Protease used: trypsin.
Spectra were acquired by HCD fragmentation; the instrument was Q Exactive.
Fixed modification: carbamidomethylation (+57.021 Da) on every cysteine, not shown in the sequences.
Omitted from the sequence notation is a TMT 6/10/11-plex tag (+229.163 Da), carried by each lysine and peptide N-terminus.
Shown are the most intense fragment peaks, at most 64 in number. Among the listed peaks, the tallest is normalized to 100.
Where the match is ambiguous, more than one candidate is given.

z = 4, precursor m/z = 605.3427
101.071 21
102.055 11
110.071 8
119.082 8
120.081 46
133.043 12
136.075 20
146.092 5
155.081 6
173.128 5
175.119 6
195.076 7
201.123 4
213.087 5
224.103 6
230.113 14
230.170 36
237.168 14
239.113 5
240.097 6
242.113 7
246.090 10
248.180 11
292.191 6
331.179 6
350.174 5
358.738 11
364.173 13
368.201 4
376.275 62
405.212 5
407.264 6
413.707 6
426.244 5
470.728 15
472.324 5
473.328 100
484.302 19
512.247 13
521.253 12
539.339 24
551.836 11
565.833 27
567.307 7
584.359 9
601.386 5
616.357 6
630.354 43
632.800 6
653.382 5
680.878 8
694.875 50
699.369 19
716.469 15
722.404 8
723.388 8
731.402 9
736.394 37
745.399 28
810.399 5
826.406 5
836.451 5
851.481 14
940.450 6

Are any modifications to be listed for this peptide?
No, there is none to report.

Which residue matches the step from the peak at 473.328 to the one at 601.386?
Delta = 128.058; match: glutamine (Q) (residue mass 128.059).

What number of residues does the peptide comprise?
It contains 15 residues.

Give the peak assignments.
y1	376.275
y2	473.328
y2^2	237.168
y3	601.386
b2	716.469
b2^2	358.738
b3^2	407.264
b5^2	484.302
b6^2	565.833
b7^2	630.354
b8^2	694.875
b9^2	745.399
y3-17	584.359
b9-18^2	736.394
b11-18^2	836.451
internal PG	155.081
internal TV-28	173.128
internal TV	201.123
internal TQ	230.113
imm(Q)	101.071
imm(E)	102.055
imm(Y)	136.075
cleaved tag	230.170

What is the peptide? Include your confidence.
{"KEPPGYEETVTQQPK": "very high"}

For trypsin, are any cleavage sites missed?
The enzyme failed to cut after K1, giving a count of 1.

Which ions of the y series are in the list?
y1, y2 and y3.